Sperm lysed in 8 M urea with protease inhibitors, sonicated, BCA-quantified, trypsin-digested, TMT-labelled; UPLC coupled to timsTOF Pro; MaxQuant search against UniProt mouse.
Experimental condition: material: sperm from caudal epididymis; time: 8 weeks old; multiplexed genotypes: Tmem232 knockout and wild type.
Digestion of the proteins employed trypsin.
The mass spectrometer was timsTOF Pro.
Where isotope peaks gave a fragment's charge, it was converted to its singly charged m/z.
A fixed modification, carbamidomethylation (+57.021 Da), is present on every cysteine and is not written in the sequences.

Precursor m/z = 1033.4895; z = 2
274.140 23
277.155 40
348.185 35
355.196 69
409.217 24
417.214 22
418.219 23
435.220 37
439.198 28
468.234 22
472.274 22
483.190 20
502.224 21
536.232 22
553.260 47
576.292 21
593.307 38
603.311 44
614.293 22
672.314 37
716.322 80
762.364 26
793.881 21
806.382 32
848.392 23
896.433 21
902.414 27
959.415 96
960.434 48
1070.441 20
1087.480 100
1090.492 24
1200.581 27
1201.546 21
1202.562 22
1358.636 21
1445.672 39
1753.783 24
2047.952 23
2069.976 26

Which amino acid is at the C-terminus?
Residue: lysine (K).

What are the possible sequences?
1. YLASWSSAIQGWYNEYK	0.99

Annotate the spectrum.
* 553.260 = y4
* 716.322 = y5
* 902.414 = y6
* 959.415 = y7
* 1087.480 = y8
* 1200.581 = y9
* 1358.636 = y11
* 1445.672 = y12
* 277.155 = b2
* 435.220 = b4
* 536.232 = y4-NH3
* 1070.441 = y8-NH3
* 417.214 = b4-H2O
* 848.392 = b8-H2O